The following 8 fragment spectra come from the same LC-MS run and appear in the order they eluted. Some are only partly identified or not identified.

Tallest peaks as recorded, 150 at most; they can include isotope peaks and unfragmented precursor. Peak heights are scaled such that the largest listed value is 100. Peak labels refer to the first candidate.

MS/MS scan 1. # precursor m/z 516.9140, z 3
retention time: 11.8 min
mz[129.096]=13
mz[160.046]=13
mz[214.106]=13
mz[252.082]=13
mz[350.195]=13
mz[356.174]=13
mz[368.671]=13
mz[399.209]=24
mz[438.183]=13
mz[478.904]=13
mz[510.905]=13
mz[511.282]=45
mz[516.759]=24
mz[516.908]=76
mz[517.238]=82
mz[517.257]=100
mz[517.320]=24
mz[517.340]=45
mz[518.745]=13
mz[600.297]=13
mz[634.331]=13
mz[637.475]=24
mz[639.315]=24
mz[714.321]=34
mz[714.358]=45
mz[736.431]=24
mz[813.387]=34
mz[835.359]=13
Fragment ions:
- b7 2+, 368.671
- y3, 399.209
- b4, 438.183
- y13 3+, 478.904
- p-H2O 3+, 510.905
- p 3+, 516.908
- p 3+ isotope, 517.238
- b10 2+, 518.745
- y5, 600.297
- y6, 714.321
- y7, 813.387
Candidate peptides:
1) NADHQAVVNSNHSR - fairly confident, 90%
Backbone bonds with an ion: 7 of 13 | Precursor neutral mass: 1547.720 Da | Residues whose order the peaks leave open: A2-H4, Q5-V7, H12-R14

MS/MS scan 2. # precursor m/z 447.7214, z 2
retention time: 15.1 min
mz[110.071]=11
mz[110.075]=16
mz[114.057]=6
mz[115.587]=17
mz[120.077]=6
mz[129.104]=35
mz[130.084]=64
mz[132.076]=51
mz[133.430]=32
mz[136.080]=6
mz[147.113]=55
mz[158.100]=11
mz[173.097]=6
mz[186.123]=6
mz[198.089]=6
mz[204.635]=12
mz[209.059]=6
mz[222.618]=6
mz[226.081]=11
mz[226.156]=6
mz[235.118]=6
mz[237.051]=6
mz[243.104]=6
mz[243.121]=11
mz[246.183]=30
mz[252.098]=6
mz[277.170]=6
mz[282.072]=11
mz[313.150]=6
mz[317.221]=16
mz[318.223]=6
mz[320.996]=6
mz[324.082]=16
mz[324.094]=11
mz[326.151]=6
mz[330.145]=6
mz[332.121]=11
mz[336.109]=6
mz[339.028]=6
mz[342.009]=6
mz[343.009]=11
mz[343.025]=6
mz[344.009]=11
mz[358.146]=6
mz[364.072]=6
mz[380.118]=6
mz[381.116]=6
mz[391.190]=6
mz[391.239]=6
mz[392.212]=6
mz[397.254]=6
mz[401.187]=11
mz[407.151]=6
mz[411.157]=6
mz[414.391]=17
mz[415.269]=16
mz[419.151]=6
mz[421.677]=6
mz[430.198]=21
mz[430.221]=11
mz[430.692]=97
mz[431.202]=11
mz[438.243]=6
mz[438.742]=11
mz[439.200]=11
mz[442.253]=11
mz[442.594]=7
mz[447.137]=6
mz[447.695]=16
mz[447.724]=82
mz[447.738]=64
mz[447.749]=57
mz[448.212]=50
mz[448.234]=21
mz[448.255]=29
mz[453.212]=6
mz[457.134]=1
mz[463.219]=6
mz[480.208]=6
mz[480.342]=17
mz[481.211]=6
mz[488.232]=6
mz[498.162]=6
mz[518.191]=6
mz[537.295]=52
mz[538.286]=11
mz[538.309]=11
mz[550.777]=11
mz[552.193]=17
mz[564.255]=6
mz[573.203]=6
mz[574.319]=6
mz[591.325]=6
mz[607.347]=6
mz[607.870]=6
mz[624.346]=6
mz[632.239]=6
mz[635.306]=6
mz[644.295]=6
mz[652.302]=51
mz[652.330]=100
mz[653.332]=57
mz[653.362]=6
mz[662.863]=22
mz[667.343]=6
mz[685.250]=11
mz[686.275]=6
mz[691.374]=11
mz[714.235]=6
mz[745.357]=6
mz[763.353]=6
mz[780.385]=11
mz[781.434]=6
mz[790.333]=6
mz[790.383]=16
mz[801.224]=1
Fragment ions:
- y1-H2O, 129.104
- y1-NH3, 130.084
- y1, 147.113
- b2-NH3, 226.081
- b2, 243.104
- y2, 246.183
- y3, 317.221
- y3 isotope, 318.223
- a3, 330.145
- b3, 358.146
- DGYA internal, 407.151
- p-NH3 2+, 439.200
- p 2+, 447.724
- y5, 537.295
- b6-NH3, 632.239
- y6-NH3, 635.306
- y6, 652.330
- y6 isotope, 653.332
- y7-NH3, 763.353
- y7, 780.385
Candidate peptides:
1) NQDGYAVK - fairly confident, 90%
Backbone bonds with an ion: 6 of 7 | Precursor neutral mass: 893.428 Da | Residues whose order the peaks leave open: G4-Y5

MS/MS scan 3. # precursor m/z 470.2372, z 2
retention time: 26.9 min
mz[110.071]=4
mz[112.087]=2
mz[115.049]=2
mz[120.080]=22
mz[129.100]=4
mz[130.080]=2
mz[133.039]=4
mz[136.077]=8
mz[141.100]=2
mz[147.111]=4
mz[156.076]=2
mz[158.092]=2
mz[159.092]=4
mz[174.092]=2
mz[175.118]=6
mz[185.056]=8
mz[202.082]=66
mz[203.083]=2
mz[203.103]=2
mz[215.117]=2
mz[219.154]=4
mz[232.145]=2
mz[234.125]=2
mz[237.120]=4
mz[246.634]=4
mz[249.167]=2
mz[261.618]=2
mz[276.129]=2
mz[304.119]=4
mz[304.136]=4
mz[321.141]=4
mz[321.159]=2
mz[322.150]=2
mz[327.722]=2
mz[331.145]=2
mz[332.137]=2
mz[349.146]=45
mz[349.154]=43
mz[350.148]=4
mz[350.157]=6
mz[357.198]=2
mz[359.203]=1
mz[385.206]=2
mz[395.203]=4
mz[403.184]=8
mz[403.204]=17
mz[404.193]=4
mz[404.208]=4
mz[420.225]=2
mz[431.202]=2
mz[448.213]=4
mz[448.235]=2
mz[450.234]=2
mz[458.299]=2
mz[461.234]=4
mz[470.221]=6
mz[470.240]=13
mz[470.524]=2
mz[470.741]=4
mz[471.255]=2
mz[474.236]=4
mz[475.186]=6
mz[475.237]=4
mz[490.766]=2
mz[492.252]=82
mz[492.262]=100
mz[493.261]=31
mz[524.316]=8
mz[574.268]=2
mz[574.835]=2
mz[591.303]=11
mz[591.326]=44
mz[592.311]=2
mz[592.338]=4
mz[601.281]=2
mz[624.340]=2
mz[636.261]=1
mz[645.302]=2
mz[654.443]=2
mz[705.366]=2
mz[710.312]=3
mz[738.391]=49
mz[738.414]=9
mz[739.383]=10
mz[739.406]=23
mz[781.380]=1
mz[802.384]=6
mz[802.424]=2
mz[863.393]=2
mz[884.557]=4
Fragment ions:
- immonium R-NH3, 112.087
- immonium F, 120.080
- immonium Y, 136.077
- y1-NH3, 158.092
- a2, 174.092
- y1, 175.118
- b2-NH3, 185.056
- b2, 202.082
- b2 isotope, 203.083
- y2-NH3, 215.117
- y2, 232.145
- y4 2+, 246.634
- a3, 321.159
- b3-H2O, 331.145
- b3-NH3, 332.137
- b3, 349.154
- b3 isotope, 350.157
- y3, 395.203
- a4, 420.225
- b4-NH3, 431.202
- b4, 448.213
- p-H2O 2+, 461.234
- p 2+, 470.240
- p 2+ isotope, 470.741
- y4-NH3, 475.237
- y4, 492.252
- y4 isotope, 493.261
- y5, 591.326
- y5 isotope, 592.338
- y6, 738.391
- y6 isotope, 739.383
- y6 isotope, 739.406
Candidate peptides:
1) SNFVPYGR - fairly confident, 95%
Backbone bonds with an ion: 6 of 7 | Precursor neutral mass: 938.460 Da | Residues whose order the peaks leave open: S1-N2

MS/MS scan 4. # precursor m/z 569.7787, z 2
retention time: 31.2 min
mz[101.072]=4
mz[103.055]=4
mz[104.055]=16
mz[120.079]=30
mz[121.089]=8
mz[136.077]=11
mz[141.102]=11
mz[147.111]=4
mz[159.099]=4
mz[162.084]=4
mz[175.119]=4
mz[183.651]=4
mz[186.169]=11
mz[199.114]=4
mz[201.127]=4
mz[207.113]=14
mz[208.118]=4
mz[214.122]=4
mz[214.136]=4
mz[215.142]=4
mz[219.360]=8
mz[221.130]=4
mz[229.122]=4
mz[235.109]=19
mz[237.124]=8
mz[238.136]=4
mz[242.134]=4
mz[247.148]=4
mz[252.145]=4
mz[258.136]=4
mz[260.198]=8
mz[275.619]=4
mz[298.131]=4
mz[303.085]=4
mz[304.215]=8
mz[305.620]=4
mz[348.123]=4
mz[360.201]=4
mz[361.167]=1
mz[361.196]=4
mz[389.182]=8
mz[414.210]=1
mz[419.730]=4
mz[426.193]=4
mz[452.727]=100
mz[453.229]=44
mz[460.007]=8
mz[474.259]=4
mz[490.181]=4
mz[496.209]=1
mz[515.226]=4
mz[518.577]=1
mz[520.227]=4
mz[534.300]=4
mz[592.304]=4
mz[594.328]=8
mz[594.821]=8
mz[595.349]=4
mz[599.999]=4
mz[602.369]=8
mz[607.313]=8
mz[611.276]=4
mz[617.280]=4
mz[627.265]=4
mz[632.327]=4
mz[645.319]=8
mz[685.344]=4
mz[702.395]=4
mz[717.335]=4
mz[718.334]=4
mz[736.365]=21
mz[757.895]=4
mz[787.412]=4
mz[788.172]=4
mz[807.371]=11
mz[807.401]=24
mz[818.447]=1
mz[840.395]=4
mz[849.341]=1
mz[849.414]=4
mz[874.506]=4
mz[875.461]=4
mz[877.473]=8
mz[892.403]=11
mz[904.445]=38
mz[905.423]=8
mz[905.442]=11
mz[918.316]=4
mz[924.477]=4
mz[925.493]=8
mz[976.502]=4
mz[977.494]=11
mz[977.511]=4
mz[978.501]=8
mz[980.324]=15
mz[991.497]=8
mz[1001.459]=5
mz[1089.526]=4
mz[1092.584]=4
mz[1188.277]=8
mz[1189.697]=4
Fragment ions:
- immonium M, 104.055
- immonium F, 120.079
- y1, 147.111
- a2, 207.113
- a2 isotope, 208.118
- b2, 235.109
- y2, 260.198
- SEM internal, 348.123
- y8 2+, 452.727
- y8 2+ isotope, 453.229
- y5, 607.313
- y6-H2O, 718.334
- y6, 736.365
- y7, 807.401
- y8, 904.445
- y8 isotope, 905.442
- y9, 991.497
Candidate peptides:
1) FSPAESEMLK - fairly confident, 95%
Backbone bonds with an ion: 7 of 9 | Precursor neutral mass: 1137.543 Da | Residues whose order the peaks leave open: S6-M8

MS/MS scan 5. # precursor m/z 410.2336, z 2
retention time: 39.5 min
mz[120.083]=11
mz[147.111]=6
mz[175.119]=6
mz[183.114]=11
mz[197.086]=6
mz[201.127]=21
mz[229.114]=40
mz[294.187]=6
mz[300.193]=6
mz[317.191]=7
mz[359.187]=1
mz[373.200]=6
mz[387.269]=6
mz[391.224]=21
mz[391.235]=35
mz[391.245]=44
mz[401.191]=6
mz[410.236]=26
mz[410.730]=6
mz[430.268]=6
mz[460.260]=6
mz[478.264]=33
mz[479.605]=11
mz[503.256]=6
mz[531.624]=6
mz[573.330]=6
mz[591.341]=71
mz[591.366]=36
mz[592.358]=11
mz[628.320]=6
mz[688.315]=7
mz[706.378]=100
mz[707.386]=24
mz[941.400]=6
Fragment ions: no ion series assigned
Candidate peptides: no reliable match
Precursor neutral mass: 818.453 Da

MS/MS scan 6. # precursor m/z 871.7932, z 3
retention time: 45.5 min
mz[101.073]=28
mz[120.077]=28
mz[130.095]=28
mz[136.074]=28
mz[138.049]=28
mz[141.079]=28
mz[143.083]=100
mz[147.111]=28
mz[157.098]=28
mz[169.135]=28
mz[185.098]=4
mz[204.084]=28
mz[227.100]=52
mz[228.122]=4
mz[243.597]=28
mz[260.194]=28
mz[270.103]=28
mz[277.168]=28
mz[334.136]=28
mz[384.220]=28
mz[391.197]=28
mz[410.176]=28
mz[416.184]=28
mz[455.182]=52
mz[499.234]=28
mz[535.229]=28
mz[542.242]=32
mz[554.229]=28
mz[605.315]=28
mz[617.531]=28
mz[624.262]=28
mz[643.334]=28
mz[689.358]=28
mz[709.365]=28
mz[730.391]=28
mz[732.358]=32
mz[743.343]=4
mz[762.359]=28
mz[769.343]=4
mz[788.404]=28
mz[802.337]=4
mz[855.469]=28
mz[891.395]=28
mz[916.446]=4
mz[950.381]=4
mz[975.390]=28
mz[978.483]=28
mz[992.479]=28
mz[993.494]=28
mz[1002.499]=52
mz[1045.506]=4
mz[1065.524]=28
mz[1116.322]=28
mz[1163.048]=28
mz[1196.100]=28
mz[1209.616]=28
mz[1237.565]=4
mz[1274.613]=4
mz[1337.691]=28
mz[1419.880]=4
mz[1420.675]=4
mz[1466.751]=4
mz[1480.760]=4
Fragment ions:
- immonium Q, 101.073
- immonium F, 120.077
- immonium Y, 136.074
- y1, 147.111
- b2, 157.098
- y2, 260.194
- b4, 384.220
- IYN internal, 391.197
- y5, 605.315
- y7, 855.469
- y16-H2O 2+, 993.494
- y16 2+, 1002.499
- y10, 1209.616
- y11, 1337.691
- y12-H2O, 1466.751
Candidate peptides:
1) GVVQLIYNNQFQPEKHIDETLK - fairly confident, 90%
Backbone bonds with an ion: 9 of 21 | Precursor neutral mass: 2612.358 Da | Residues whose order the peaks leave open: G1-V2, V3-Q4, Y7-F11, P13-K15, H16-I17, D18-T20

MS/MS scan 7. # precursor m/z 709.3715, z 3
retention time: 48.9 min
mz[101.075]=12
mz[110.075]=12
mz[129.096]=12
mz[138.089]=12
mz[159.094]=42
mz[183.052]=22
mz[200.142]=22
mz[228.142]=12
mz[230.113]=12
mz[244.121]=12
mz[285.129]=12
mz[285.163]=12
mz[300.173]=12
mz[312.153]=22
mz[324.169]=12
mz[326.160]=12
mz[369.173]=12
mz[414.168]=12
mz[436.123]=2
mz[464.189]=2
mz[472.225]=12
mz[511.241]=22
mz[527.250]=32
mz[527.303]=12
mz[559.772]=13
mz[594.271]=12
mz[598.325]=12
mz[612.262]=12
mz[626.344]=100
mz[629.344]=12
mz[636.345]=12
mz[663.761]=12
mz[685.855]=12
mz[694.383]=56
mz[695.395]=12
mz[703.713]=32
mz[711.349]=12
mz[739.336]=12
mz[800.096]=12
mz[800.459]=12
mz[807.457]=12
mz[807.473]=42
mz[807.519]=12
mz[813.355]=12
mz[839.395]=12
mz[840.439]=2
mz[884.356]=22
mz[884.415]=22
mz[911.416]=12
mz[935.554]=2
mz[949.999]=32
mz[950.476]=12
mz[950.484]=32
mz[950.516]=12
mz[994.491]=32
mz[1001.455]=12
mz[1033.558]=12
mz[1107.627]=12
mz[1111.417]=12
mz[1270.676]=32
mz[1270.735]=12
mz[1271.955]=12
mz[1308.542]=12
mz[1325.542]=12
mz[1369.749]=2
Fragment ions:
- immonium W, 159.094
- a2, 200.142
- b2, 228.142
- b3, 285.163
- b4-H2O, 324.169
- b5-NH3, 511.241
- b6-NH3, 612.262
- y6, 694.383
- y6 isotope, 695.395
- p-NH3 3+, 703.713
- b7-H2O, 739.336
- y7, 807.473
- b8-NH3, 839.395
- b17-NH3 2+, 911.416
- y8, 935.554
- y17 2+, 949.999
- y17 2+ isotope, 950.516
- b9-H2O, 1001.455
- y9-NH3, 1033.558
- y10, 1107.627
- y11, 1270.676
- y12, 1369.749
Candidate peptides:
1) QVGGWTQVYGDKLSFATIR - fairly confident, 90%
Backbone bonds with an ion: 8 of 18 | Precursor neutral mass: 2125.093 Da | Residues whose order the peaks leave open: Q1-V2, G4-Q7, G10-D11, S14-R19

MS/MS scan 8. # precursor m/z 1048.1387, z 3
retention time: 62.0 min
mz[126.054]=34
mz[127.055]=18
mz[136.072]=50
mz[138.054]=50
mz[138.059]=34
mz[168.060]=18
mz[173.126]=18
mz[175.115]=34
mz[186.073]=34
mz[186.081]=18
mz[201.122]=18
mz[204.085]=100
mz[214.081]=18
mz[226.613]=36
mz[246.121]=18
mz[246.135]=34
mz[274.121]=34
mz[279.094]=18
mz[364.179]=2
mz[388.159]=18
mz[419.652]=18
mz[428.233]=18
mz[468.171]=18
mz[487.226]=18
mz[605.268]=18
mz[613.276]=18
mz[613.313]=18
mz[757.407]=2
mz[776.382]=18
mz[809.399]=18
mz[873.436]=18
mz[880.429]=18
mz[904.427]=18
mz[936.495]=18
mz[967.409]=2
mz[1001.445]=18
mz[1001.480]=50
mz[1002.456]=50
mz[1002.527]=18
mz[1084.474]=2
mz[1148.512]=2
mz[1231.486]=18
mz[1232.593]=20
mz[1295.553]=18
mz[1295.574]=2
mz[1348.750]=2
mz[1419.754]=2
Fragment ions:
- y1, 175.115
- a2, 246.121
- b2, 274.121
- y5, 613.276
- y6, 776.382
- y7, 904.427
- y8, 1001.480
- y9, 1148.512
- y10, 1295.574
Candidate peptides:
1) C(cam)IYSLGLGSNDYLNNYFM(ox)PQYYSTSR - fairly confident, 90%
Backbone bonds with an ion: 8 of 25 | Precursor neutral mass: 3141.394 Da | Residues whose order the peaks leave open: C1-I2, Y3-Y16, Y22-S25

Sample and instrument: The sample was prepared from Vitis vinifera. The study optimises a vacuum-infiltration-centrifugation method to extract apoplastic fluid from grapevine leaves for simultaneous proteome and metabolome profiling. Two cultivars, Trincadeira and Regent, were sampled from clonal plants. Proteins were fractionated by 1D gel and digested in-gel. Protein digestion was performed with trypsin. Data acquired on TripleTOF 6600.